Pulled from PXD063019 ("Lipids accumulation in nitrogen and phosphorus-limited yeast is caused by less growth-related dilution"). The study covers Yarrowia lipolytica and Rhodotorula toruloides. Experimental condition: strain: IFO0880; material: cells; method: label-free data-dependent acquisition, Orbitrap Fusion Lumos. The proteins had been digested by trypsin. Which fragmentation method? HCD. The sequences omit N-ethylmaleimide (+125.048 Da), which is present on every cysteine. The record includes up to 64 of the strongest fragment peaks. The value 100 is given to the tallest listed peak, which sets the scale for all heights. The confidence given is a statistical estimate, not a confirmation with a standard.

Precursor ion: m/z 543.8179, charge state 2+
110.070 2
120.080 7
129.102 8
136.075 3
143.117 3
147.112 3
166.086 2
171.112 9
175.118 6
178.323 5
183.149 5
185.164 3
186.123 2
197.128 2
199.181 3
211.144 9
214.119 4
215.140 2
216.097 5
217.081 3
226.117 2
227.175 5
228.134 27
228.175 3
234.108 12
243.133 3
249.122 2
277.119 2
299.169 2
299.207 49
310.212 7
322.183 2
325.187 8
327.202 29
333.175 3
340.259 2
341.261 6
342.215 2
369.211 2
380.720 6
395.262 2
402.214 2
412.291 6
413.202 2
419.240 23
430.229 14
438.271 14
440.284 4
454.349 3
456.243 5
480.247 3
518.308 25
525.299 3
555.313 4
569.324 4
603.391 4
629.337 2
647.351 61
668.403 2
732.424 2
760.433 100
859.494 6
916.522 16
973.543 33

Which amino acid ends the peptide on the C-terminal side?
The residue is arginine (R).

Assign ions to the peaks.
120.080 immonium F
143.117 a2
171.112 b2
175.118 y1
197.128 int(VP)
214.119 int(GGV)
215.140 int(IQ(deam)-CO)
228.134 b3
243.133 int(IQ(deam))
299.207 a4
322.183 y2
327.202 b4
380.720 y6(2+)
402.214 y3-NH3
412.291 a5
419.240 y3
440.284 b5
518.308 y4
569.324 b6
647.351 y5
668.403 b7
760.433 y6
859.494 y7
916.522 y8
973.543 y9

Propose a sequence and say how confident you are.
LGGVIQ(deam)VPFR - 99%